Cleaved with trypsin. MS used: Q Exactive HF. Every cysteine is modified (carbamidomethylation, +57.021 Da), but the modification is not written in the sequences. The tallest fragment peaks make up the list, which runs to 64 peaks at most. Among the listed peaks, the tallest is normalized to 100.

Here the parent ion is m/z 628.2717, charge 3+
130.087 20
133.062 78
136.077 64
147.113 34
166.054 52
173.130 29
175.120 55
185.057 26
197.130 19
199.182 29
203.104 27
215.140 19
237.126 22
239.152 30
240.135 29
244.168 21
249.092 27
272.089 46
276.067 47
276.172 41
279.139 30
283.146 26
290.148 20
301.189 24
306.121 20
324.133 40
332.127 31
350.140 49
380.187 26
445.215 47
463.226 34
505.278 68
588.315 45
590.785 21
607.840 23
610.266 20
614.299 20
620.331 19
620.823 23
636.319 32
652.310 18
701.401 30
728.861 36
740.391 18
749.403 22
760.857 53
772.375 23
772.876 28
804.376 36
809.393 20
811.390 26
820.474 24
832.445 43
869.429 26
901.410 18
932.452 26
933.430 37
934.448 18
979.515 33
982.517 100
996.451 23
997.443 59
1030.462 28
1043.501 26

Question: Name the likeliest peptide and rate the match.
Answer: DCSPNEHFM(ox)IMGATTR (confidence 0.98)

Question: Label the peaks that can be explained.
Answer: 175.120 -> y1, 276.172 -> y2, 505.278 -> y5, 636.319 -> y6, 749.403 -> y7, 1043.501 -> y9, 590.785 -> y10++, 760.857 -> y13++, 804.376 -> y14++, 276.067 -> b2, 832.445 -> y8-CH4SO, 979.515 -> y9-CH4SO, 728.861 -> y13-CH4SO++, 772.375 -> y14-CH4SO++, 772.876 -> y14-CH4SO++ 13C

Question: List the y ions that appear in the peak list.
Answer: y1, y2, y5, y6, y7, y9, y10, y13 and y14.